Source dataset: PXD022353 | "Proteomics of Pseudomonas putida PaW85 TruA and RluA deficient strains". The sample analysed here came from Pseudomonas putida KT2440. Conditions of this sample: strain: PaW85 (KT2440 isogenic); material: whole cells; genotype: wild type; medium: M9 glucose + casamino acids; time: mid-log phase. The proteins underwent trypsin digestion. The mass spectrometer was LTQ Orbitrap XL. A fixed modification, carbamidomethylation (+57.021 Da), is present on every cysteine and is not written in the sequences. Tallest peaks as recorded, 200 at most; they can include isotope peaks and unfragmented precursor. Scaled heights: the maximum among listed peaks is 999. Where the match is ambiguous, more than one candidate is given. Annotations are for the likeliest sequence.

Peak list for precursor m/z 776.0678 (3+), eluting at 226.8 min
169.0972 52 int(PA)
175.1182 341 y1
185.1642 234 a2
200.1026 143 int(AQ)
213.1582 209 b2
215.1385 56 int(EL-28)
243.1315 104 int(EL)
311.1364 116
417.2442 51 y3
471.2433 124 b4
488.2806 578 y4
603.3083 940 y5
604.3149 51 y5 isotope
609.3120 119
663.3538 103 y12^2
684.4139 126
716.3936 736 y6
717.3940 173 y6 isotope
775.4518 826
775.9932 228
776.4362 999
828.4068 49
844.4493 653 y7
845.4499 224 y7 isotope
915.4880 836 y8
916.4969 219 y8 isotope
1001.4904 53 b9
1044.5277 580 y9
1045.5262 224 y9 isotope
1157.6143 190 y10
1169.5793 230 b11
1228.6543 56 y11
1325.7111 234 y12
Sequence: LVEELGLCSPALEAQLDALER [very high, 99%]
Precursor error: -3.0 ppm | Bond coverage: 13 of 20 | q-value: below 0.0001 | From protein: P-type Zn(2+) transporter (cadA-III, Q88CP1) | Protein positions: 533-553